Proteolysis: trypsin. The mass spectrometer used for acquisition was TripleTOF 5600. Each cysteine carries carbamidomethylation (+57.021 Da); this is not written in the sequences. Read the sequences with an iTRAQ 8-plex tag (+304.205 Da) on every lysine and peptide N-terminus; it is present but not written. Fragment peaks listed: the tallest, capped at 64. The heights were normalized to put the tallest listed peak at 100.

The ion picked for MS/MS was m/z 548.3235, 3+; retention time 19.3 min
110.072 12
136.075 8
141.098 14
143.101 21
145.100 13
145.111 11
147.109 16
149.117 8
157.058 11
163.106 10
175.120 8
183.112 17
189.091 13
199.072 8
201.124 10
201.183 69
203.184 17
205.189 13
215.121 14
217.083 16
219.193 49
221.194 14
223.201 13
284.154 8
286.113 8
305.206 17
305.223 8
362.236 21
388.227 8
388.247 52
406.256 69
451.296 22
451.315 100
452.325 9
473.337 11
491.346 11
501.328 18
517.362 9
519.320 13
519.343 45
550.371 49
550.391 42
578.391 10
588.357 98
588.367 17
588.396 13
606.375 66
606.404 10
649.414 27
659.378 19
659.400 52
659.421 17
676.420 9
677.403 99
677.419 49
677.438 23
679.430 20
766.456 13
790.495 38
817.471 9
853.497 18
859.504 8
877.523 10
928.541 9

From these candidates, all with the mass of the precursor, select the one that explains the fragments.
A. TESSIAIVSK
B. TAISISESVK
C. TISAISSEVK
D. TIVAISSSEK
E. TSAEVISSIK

C.

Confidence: 99%
Explained peaks:
  406.256 b1
  451.315 y1
  452.325 y1 M+1
  491.346 a2
  501.328 b2-H2O
  519.320 y7++
  519.343 b2
  550.391 y2
  578.391 a3
  588.367 b3-H2O
  606.375 b3
  649.414 a4
  659.400 b4-H2O
  677.419 b4
  679.430 y3
  766.456 y4
  790.495 b5
  853.497 y5
  859.504 b6-H2O
  877.523 b6